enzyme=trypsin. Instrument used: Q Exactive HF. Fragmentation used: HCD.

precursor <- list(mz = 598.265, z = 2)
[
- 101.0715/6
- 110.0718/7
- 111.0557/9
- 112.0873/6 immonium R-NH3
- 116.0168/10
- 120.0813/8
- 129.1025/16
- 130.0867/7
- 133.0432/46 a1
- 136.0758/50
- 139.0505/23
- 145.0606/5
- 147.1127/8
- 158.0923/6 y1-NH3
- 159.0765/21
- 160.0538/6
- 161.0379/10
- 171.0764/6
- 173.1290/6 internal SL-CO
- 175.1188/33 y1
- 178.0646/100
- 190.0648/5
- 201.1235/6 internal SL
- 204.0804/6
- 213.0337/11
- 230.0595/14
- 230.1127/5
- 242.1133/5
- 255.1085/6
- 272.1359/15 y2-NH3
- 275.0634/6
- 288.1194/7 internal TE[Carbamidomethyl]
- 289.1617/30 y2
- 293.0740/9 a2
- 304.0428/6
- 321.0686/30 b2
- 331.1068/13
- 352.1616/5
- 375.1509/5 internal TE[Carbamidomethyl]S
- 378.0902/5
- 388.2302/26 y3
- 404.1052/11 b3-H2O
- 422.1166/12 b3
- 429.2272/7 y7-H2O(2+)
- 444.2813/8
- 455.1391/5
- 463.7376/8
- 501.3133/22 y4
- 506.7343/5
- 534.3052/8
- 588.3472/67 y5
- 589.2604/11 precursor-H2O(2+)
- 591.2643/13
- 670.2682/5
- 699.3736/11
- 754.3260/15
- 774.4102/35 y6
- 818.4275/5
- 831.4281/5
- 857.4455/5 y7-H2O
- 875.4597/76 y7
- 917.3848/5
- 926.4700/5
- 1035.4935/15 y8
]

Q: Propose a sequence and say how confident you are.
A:
#1 C[Carbamidomethyl]C[Carbamidomethyl]TE[Carbamidomethyl]SLVNR: 0.90

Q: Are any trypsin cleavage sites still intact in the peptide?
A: No site was missed.